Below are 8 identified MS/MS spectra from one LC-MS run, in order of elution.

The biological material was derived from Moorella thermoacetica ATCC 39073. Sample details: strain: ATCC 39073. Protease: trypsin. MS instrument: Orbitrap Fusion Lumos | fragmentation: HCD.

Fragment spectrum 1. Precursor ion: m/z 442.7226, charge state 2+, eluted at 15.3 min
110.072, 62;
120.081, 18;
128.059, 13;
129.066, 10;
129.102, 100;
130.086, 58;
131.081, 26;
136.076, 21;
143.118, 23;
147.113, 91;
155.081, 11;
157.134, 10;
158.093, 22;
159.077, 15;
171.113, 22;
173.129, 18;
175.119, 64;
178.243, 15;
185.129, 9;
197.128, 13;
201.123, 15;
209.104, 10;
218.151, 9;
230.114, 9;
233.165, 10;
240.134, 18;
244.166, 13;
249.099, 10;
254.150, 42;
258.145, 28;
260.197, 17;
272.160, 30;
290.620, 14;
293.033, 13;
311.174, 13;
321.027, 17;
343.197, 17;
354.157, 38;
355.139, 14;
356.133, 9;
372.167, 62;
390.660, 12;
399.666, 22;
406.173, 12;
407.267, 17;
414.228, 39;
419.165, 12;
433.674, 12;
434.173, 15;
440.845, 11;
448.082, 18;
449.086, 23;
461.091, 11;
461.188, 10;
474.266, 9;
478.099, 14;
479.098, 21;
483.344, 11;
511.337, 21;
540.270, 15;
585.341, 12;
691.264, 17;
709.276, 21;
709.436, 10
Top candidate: SGSITYEK
Conf.: 90%
PTMs: none; Elemental formula: C38H61N9O15; Precursor error: +2.2 ppm; Order taken from the database: S1-I4, T5-E7
Fragment assignments: {"y1-H2O": 129.102, "y1-NH3": 130.086, "imm Y": 136.076, "y1": 147.113, "y2-H2O": 258.145, "y4": 540.270}

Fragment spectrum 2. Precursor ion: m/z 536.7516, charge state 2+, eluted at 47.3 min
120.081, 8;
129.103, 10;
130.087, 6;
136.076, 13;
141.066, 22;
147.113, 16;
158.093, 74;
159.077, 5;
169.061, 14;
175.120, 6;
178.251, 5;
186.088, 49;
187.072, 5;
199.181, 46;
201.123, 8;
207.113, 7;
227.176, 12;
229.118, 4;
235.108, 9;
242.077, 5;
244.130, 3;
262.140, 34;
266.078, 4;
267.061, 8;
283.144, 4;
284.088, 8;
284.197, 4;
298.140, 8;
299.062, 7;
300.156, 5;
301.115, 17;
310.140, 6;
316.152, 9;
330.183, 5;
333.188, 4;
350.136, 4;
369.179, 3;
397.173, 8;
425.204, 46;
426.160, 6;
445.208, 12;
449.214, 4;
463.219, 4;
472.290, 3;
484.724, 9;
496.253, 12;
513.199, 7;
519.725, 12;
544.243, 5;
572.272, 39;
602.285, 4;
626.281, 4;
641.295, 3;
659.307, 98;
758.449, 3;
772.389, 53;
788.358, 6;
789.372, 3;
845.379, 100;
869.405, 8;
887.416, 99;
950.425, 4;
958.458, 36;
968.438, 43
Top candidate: NADLSFYDK
Conf.: 99%
PTMs: none; Elemental formula: C48H69N11O17; Precursor error: +1.3 ppm; Order taken from the database: none
Fragment assignments: {"imm F": 120.081, "y1-H2O": 129.103, "y1-NH3": 130.087, "imm Y": 136.076, "y1": 147.113, "a2": 158.093, "internal AD-CO": 159.077, "b2-NH3": 169.061, "b2": 186.088, "internal AD": 187.072, "internal LS": 201.123, "internal SF-CO": 207.113, "internal DL": 229.118, "internal SF": 235.108, "y2-H2O": 244.130, "y2": 262.140, "b3-NH3": 284.088, "internal DLS-H2O": 298.140, "internal ADL": 300.156, "b3": 301.115, "internal DLS": 316.152, "b4-NH3": 397.173, "y3": 425.204, "internal DLSF": 463.219, "internal SFYD": 513.199, "y4": 572.272, "y5-H2O": 641.295, "y5": 659.307, "y6": 772.389, "y7-H2O": 869.405, "y7": 887.416, "y8": 958.458}
Probable second peptide in the scan: LLGEYYTGR [z=2] - y1 175.120, b2 227.176, b3 284.197, y3 333.188, y4 496.253, y6 788.358, y7 845.379

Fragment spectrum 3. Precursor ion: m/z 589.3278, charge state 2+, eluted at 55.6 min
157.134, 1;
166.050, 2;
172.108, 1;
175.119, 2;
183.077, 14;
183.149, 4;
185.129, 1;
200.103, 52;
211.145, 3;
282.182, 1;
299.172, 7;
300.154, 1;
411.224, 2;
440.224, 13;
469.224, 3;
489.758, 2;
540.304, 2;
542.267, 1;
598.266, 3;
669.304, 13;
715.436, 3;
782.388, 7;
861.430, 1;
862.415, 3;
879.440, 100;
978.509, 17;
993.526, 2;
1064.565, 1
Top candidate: IADYPLTSGLK
Conf.: 90%
PTMs: none; Elemental formula: C54H88N12O17; Precursor error: +1.7 ppm; Order taken from the database: P5-S8, G9-K11
Fragment assignments: {"a2": 157.134, "b2": 185.129, "b3": 300.154, "b5-H2O": 542.267, "y7": 715.436, "b8": 861.430, "y9": 993.526, "y10": 1064.565}
Probable second peptide in the scan: AQVPLAEMYR [z=2] - y1 175.119, b2 200.103, b3 299.172, y3 469.224, y4 598.266, y5 669.304, y6 782.388, y7 879.440, y8 978.509

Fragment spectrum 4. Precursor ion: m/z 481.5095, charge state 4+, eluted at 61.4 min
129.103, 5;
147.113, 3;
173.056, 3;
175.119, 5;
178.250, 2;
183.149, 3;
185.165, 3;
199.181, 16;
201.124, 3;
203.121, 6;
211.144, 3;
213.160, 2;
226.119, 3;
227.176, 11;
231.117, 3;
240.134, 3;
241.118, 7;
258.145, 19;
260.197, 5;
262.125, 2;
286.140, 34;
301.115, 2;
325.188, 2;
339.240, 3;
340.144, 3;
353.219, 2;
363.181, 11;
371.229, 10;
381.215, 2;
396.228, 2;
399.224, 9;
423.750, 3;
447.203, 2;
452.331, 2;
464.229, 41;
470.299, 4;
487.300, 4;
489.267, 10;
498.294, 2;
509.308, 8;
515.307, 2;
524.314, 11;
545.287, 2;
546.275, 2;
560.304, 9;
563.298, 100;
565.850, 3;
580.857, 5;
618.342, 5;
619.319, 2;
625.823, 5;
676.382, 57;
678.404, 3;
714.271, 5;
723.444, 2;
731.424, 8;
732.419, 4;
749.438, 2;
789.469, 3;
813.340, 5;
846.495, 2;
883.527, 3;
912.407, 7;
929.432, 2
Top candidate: AMHAGMDVVKPLLAGGDIK
Conf.: 90%
PTMs: none; Elemental formula: C84H143N23O24S2; Precursor error: -1.5 ppm; Order taken from the database: A1-H3, A4-D7, P11-L12, G15-D17
Fragment assignments: {"y1-H2O": 129.103, "y1": 147.113, "y2": 260.197, "b3": 340.144, "y5": 489.267, "y6": 560.304, "b12 2+": 625.823, "b7": 714.271, "b8": 813.340, "y9": 883.527, "b9": 912.407}

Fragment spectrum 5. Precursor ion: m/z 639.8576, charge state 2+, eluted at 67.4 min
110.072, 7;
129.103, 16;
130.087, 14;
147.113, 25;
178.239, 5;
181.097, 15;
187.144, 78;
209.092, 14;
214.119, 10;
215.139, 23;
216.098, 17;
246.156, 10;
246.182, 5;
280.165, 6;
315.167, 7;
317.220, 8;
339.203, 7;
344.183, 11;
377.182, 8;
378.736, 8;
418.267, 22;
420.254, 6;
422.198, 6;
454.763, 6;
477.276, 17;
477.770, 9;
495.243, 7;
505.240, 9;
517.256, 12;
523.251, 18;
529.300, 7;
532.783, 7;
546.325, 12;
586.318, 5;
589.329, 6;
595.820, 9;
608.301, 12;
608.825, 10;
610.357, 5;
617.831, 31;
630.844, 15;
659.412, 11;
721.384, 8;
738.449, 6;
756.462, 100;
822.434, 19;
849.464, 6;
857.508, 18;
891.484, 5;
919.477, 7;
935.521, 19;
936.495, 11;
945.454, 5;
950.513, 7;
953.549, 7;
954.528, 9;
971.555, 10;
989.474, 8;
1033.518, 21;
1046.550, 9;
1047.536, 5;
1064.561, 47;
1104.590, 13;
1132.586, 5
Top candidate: [Gln->pyro-Glu]-QPVNTPLQTGLK
Conf.: 99%
PTMs: cyclisation to pyroglutamate on the N-terminus; Elemental formula: C57H95N15O18; Precursor error: +2.1 ppm; Order taken from the database: Q1-P2, G10-L11
Fragment assignments: {"y1-H2O": 129.103, "y1-NH3": 130.087, "y1": 147.113, "a2": 181.097, "b2": 209.092, "internal VN": 214.119, "internal NT": 216.098, "a3": 280.165, "internal VNT": 315.167, "y3": 317.220, "internal PLQ": 339.203, "y7 2+": 378.736, "y4": 418.267, "y8-H2O 2+": 420.254, "y9-H2O 2+": 477.276, "y9-NH3 2+": 477.770, "b5-H2O": 505.240, "b5": 523.251, "y5-NH3": 529.300, "y5": 546.325, "internal PLQTGL": 610.357, "y6": 659.412, "y7-H2O": 738.449, "y7": 756.462, "y8": 857.508, "y9-H2O": 953.549, "y9-NH3": 954.528, "y9": 971.555}

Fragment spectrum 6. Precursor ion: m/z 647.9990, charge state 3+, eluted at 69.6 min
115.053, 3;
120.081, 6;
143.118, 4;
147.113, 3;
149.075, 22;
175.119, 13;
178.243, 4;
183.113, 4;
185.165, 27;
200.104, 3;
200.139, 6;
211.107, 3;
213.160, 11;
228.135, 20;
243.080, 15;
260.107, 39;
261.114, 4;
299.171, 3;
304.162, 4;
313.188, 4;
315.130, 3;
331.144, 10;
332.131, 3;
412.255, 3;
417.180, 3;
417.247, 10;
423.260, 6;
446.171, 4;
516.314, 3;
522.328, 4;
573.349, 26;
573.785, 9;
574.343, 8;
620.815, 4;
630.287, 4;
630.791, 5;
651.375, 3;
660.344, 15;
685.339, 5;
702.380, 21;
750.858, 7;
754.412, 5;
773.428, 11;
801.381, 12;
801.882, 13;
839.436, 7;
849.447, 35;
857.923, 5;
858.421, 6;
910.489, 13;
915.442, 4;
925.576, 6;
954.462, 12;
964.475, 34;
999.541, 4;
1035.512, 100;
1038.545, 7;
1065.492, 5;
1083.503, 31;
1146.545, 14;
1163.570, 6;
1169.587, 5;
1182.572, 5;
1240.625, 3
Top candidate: INITMEAMQHLGNNTVR
Conf.: 90%
PTMs: none; Elemental formula: C80H136N26O26S2; Precursor error: +9.8 ppm; Order taken from the database: I1-N2, G12-V16
Fragment assignments: {"y1": 175.119, "a2": 200.139, "b2-NH3": 211.107, "b2": 228.135, "y11 2+": 620.815, "y6": 660.344, "y12 2+": 685.339, "y13 2+": 750.858, "y7": 773.428, "y14 2+": 801.381, "y14 2+ isotope": 801.882, "y15 2+": 857.923, "y15 2+ isotope": 858.421, "y8": 910.489, "y9": 1038.545, "y10": 1169.587, "y11": 1240.625}
Probable second peptide in the scan: MQADFEGVLER [z=2] - b2 260.107, y2 304.162, b3 331.144, y3 417.247, b4 446.171, y4 516.314, y6 702.380, y7 849.447, y8 964.475, y9 1035.512, y10 1163.570

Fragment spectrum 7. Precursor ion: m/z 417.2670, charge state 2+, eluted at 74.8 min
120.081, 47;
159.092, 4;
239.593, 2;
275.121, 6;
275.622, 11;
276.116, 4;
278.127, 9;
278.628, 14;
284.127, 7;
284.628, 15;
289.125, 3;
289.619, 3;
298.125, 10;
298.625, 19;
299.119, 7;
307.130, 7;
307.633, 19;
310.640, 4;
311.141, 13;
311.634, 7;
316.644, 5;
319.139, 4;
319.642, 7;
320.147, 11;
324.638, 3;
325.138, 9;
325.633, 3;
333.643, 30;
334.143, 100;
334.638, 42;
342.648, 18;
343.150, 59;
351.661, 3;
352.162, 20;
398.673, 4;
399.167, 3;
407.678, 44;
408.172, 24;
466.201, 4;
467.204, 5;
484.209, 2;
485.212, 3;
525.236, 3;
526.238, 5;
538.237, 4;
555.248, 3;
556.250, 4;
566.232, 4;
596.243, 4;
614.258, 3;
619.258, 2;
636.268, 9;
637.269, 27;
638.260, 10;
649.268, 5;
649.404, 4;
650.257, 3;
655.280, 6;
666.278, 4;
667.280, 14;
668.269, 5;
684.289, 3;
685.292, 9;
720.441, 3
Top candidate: LAFLTLR
Conf.: 90%
PTMs: none; Elemental formula: C40H68N10O9; Precursor error: +2.8 ppm; Order taken from the database: F3-R7
Fragment assignments: {"imm F": 120.081, "y5": 649.404, "y6": 720.441}

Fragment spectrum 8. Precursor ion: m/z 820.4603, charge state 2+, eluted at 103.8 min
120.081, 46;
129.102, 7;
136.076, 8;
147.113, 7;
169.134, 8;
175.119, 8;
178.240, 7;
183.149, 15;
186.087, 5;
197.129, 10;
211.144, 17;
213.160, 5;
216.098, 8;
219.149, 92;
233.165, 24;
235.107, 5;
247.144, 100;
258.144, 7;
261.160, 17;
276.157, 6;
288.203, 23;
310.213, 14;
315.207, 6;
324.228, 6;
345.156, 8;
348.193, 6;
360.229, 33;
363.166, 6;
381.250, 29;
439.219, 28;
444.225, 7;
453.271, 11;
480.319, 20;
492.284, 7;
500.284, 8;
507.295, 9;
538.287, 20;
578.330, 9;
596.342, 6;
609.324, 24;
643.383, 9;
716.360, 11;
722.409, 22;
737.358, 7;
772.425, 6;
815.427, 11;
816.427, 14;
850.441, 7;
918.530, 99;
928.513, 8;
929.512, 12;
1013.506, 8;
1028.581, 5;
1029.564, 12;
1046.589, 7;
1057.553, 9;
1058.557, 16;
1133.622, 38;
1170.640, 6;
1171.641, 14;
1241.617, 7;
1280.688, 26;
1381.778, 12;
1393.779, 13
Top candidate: FVLFSQPVLAVYEK
Conf.: 99%
PTMs: none; Elemental formula: C81H122N16O20; Precursor error: +2.4 ppm; Order taken from the database: F1-V2, P7-V8
Fragment assignments: {"imm F": 120.081, "y1-H2O": 129.102, "imm Y": 136.076, "y1": 147.113, "internal PV-CO": 169.134, "internal PV": 197.129, "internal VL": 213.160, "internal SQ": 216.098, "a2": 219.149, "internal LF-CO": 233.165, "internal FS": 235.107, "b2": 247.144, "y2-H2O": 258.144, "internal LF": 261.160, "y2": 276.157, "internal PVL": 310.213, "internal FSQ-H2O": 345.156, "internal LFS": 348.193, "b3": 360.229, "internal FSQ": 363.166, "internal PVLA": 381.250, "y3": 439.219, "internal PVLAV": 480.319, "b4": 507.295, "y4": 538.287, "y5": 609.324, "internal PVLAVY": 643.383, "y6": 722.409, "y8": 918.530, "y9-H2O": 1028.581, "y9-NH3": 1029.564, "y9": 1046.589, "y10": 1133.622, "y11": 1280.688, "y12": 1393.779}
Probable second peptide in the scan: NADVDLYISFDNVR [z=2] - y1 175.119, b2 186.087, y6 737.358, y7 850.441, y8 1013.506, y10 1241.617